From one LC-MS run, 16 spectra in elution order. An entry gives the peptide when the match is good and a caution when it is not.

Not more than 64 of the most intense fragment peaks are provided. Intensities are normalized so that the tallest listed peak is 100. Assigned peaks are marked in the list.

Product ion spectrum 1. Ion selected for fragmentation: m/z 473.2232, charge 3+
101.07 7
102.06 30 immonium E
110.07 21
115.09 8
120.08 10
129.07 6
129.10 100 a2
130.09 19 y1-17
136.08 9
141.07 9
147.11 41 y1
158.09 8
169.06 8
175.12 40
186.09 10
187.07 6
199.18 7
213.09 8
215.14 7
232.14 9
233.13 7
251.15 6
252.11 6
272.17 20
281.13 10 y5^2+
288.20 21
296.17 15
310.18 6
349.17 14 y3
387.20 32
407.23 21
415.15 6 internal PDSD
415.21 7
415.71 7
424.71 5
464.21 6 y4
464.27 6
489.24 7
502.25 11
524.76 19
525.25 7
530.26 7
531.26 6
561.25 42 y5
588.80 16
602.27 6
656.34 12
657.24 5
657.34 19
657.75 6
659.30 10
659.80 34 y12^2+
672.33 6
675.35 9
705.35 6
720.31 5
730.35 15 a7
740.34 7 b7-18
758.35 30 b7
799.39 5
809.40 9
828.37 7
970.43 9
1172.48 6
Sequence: VGENRDSVPDSDK (99%)
Elemental formula: C56H92N18O25
Cleavages seen: 6 of 12
Neutral mass: 1416.648 Da

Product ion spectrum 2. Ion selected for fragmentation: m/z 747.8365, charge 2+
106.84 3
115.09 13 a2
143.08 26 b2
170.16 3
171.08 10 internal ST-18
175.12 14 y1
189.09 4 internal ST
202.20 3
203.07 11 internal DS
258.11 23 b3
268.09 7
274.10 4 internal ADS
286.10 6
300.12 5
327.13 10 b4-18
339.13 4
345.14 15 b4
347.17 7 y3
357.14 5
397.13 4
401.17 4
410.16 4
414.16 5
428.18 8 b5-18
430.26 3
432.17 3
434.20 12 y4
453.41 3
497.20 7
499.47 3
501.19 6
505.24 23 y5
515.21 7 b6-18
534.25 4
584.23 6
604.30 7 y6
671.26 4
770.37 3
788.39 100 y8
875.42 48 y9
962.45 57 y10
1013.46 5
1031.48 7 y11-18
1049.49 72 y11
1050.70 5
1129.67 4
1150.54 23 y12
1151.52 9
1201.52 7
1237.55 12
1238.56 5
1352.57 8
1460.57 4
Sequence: AADSTSSSPSVASGDR (99%)
Elemental formula: C57H95N19O28
Cleavages seen: 12 of 15
Neutral mass: 1493.658 Da

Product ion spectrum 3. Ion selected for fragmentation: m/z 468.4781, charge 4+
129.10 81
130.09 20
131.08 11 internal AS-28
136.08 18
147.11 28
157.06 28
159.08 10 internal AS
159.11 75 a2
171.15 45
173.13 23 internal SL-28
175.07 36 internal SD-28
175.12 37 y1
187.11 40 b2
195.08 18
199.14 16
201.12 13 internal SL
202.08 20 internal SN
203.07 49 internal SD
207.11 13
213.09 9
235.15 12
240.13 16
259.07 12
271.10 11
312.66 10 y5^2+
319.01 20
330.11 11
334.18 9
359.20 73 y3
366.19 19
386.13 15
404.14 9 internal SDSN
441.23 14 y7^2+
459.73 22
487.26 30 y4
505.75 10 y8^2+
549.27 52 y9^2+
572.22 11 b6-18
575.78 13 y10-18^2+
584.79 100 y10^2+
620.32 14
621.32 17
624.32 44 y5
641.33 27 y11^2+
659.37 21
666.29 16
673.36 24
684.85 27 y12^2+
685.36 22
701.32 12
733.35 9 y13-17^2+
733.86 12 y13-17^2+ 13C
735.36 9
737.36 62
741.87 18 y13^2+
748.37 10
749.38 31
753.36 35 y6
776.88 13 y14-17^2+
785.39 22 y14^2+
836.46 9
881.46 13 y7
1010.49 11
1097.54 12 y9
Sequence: VSDSNSLASEKEHQPSR (99%)
Elemental formula: C75H123N25O31
Cleavages seen: 14 of 16
Neutral mass: 1869.883 Da

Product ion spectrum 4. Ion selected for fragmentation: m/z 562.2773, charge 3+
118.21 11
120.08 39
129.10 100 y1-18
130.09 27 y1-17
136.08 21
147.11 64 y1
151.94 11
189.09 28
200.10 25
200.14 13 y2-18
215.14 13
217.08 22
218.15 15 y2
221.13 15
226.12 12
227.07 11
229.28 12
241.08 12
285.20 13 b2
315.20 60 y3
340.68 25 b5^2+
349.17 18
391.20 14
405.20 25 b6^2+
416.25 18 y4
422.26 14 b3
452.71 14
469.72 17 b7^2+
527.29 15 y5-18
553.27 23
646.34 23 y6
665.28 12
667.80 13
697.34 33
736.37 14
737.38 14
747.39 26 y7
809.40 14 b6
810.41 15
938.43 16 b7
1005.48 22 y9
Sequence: RKHEEEETTETPAK (99%)
Elemental formula: C69H113N21O28
Cleavages seen: 10 of 13
Neutral mass: 1683.810 Da

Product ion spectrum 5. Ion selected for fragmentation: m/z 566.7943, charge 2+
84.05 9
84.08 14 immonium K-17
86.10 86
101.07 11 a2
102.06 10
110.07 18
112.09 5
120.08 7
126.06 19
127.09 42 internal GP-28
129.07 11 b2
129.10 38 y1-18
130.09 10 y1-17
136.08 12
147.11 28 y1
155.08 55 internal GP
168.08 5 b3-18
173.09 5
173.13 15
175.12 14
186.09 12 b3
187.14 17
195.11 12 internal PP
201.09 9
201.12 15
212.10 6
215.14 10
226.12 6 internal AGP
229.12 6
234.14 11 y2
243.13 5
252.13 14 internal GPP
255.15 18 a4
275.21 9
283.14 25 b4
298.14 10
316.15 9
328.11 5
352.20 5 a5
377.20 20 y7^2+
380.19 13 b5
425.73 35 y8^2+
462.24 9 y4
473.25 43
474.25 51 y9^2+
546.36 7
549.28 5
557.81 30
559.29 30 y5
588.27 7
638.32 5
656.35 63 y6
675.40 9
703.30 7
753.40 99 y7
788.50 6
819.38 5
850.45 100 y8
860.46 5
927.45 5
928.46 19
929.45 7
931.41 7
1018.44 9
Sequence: GAGPPPPPPMSK (99%)
Elemental formula: C51H81N13O14S
Cleavages seen: 9 of 11
Neutral mass: 1131.574 Da

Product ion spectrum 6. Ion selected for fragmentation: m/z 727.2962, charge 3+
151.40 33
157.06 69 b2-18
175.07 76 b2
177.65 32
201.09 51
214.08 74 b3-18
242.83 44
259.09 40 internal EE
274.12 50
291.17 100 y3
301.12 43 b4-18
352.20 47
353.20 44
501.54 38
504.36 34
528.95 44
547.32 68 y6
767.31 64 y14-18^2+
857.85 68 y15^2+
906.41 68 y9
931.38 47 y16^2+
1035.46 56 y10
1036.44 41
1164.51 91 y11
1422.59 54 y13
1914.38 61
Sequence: SSGSFYEEEEEEDDGAKGSK (90%)
Elemental formula: C89H130N22O42
Cleavages seen: 9 of 19
Neutral mass: 2178.867 Da

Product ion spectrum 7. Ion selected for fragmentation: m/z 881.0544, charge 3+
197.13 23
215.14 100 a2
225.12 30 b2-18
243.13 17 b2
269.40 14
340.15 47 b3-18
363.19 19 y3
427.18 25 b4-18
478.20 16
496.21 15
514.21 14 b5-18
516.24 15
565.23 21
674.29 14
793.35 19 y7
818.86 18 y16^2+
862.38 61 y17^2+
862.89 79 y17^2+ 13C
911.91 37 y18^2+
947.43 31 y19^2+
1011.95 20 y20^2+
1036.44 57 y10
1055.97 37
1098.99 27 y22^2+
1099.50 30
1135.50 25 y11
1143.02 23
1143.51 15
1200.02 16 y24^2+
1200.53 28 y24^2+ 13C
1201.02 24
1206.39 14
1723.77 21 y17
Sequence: ELDSSSEAVSGNSDKVGADDLSDSEK (90%)
Elemental formula: C104H169N29O51
Cleavages seen: 11 of 25
Neutral mass: 2640.141 Da

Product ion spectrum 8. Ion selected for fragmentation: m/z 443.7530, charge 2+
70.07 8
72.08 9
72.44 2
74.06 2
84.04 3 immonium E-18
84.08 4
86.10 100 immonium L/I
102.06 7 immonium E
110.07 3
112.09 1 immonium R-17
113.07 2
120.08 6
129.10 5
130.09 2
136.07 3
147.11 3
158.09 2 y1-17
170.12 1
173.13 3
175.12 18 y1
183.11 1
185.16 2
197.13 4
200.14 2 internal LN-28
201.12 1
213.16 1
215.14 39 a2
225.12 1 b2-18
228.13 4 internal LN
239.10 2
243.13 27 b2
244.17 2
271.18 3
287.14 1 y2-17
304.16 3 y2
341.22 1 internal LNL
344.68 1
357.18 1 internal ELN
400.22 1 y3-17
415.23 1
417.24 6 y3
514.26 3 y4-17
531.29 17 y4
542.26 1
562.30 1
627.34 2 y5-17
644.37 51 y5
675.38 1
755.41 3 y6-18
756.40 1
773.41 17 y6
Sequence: LELNLER (99%)
Elemental formula: C38H67N11O13
Cleavages seen: 6 of 6
Neutral mass: 885.491 Da

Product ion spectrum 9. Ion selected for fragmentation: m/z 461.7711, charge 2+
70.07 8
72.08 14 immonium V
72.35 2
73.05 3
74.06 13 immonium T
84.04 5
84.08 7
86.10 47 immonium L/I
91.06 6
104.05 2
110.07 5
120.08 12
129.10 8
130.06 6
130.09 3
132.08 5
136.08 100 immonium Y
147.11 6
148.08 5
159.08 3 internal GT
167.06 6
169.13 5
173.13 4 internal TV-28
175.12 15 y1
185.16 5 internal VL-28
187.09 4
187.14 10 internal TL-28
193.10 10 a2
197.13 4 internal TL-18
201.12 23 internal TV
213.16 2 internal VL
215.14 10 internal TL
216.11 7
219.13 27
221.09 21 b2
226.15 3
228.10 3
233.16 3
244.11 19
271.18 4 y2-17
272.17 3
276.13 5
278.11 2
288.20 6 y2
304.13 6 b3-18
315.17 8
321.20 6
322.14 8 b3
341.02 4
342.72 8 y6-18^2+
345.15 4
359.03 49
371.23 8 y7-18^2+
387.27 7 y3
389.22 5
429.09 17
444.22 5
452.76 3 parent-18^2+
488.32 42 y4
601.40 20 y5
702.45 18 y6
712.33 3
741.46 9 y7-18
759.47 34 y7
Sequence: YGTLTVLR (99%)
Elemental formula: C42H71N11O12
Cleavages seen: 7 of 7
Neutral mass: 921.528 Da

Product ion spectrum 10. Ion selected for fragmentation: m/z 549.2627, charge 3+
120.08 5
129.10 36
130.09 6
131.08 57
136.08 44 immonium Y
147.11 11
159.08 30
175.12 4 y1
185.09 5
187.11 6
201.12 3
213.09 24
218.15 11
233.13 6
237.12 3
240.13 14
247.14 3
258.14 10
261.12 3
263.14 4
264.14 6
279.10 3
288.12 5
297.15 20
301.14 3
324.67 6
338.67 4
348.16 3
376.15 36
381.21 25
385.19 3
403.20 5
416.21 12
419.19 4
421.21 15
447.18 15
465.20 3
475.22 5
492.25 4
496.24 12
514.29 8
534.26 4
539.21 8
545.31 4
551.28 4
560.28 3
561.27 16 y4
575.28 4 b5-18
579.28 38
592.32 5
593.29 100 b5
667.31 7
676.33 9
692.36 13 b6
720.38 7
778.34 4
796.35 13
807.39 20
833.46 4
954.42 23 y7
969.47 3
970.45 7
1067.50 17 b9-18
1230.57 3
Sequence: YQITSVETYEQER (35%); or EFEGLTNM(+15.99)VLDYAK (15%)
Neutral mass: 1644.766 Da

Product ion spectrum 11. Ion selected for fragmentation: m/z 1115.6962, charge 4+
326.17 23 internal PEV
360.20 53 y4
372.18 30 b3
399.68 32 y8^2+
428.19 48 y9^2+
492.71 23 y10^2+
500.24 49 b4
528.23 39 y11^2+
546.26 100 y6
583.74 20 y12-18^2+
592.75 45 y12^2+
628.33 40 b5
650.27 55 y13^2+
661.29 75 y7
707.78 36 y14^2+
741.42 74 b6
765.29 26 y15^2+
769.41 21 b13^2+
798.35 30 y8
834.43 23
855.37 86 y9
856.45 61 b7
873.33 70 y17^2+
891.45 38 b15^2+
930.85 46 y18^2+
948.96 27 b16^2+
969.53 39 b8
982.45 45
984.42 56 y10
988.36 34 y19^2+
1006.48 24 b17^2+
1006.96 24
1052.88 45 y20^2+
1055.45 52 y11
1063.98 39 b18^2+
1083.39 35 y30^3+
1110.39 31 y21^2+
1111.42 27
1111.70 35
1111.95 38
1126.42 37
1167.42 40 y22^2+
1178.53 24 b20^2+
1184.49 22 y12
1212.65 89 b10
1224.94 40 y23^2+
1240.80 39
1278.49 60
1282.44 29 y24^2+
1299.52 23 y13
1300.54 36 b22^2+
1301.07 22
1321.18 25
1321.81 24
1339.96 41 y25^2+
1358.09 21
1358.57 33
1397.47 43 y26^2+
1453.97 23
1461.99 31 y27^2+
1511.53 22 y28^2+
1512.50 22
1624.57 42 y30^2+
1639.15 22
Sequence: LEEQKIDLDKPEVEDDDDNDEDDSEDDDEAEGHDGEAGGR (99%)
Elemental formula: C175H263N49O88
Cleavages seen: 30 of 39
Protein's organism: Arabidopsis thaliana
Neutral mass: 4458.756 Da

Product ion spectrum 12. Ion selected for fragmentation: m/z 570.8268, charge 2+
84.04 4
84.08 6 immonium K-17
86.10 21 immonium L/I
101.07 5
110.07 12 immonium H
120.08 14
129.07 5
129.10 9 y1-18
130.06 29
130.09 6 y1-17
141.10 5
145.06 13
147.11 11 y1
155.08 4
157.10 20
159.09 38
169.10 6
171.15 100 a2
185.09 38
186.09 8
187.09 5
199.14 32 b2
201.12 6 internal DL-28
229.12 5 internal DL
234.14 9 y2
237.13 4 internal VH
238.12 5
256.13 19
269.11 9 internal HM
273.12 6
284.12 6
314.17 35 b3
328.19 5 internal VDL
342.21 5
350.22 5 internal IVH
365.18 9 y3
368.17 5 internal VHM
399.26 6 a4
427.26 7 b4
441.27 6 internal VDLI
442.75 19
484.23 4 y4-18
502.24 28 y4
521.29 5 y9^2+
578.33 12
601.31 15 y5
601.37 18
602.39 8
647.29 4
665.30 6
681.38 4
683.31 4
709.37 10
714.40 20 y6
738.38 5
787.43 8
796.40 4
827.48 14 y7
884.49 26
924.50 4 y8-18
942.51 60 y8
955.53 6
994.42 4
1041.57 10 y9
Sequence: VVDLIVHMSK (99%)
Elemental formula: C51H89N13O14S
Cleavages seen: 9 of 9
Neutral mass: 1139.639 Da
Likely co-fragmented peptide: SPAPGEPPFIK [z=2] - b2 185.09, b3 256.13, y7 787.43, y8 884.49, y9 955.53

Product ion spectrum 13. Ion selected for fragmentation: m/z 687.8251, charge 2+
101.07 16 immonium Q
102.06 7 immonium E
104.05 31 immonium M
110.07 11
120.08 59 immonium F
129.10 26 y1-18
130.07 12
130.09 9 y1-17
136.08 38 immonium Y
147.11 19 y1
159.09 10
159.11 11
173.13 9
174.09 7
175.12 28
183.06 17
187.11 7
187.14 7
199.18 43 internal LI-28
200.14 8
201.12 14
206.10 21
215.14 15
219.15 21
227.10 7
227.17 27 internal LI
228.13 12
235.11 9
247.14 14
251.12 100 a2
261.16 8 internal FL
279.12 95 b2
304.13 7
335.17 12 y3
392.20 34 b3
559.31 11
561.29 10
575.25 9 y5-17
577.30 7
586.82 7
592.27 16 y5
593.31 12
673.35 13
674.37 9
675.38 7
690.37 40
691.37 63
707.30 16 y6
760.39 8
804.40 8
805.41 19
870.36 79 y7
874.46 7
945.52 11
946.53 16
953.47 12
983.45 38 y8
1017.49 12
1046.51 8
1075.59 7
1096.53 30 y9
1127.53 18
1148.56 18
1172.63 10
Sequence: MFLIYDQEGMK (99%)
Elemental formula: C62H95N13O18S2
Cleavages seen: 7 of 10
Protein's organism: Arabidopsis thaliana
Neutral mass: 1373.636 Da

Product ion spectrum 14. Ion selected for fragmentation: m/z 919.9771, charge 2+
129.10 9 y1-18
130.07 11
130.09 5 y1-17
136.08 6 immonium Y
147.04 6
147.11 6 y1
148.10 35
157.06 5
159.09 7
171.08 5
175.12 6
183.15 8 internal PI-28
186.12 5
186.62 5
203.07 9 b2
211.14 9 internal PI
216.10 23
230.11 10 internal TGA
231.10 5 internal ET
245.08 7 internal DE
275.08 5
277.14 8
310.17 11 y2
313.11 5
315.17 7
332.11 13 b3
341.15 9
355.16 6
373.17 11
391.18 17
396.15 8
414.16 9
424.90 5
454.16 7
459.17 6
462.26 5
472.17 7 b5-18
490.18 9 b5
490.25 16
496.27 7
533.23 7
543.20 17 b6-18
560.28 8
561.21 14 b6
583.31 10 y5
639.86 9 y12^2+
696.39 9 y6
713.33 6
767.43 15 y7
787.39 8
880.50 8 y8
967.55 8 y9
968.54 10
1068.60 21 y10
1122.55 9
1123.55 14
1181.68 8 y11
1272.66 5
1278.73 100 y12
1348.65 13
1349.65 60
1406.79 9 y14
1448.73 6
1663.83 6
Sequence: SDETGAPITSIALSSVYK (99%)
Elemental formula: C80H131N19O30
Cleavages seen: 14 of 17
Neutral mass: 1837.940 Da

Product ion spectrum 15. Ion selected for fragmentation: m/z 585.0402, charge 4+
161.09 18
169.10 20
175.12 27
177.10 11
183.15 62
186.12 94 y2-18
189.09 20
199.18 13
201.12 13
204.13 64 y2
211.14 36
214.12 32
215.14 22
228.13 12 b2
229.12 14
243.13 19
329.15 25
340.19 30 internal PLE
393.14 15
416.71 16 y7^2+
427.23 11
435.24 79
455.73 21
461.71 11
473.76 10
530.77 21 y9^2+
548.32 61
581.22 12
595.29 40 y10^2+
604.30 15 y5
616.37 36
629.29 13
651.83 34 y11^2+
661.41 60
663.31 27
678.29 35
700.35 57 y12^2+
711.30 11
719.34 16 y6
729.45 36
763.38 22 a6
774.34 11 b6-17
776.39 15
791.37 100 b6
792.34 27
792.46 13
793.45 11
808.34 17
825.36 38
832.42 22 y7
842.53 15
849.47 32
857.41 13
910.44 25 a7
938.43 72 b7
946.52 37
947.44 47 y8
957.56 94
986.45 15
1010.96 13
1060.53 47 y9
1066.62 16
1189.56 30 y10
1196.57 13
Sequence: INDRYEFPLELDLDREDGK (99%)
Elemental formula: C102H157N27O36
Cleavages seen: 11 of 18
Neutral mass: 2336.132 Da

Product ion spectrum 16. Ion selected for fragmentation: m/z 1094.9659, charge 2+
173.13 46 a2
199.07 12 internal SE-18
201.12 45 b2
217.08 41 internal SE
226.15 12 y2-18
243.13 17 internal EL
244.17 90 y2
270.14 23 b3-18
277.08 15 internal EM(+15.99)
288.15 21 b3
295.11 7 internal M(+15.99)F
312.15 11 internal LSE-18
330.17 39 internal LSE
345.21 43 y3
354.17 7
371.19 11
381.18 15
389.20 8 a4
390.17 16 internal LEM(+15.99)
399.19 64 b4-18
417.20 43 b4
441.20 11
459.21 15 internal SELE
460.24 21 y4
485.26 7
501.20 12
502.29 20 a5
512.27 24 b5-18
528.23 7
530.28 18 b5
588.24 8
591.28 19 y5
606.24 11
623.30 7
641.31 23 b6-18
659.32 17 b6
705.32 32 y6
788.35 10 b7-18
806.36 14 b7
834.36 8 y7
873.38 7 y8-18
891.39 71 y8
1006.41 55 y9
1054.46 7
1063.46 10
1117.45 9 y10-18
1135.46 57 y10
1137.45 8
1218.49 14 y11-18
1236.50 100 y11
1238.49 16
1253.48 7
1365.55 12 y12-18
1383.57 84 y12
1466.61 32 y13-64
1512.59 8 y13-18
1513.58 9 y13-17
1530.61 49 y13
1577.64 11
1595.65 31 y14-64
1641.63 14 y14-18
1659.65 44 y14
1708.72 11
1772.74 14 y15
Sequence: SLSELEM(+15.99)FTEDGENMDTPK (99%)
Elemental formula: C90H141N21O38S2
Cleavages seen: 16 of 18
Neutral mass: 2187.917 Da

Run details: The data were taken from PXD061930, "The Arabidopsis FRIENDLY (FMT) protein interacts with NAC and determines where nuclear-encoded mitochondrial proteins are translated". Biological source: Arabidopsis thaliana. Sample details: material: seedlings; time: 8 days growth, 6 h biotin labelling; medium: liquid medium; extract: streptavidin-purified biotinylated proteins, on-bead trypsin digest. Protease for the digest: trypsin. MS used: Q Exactive Plus.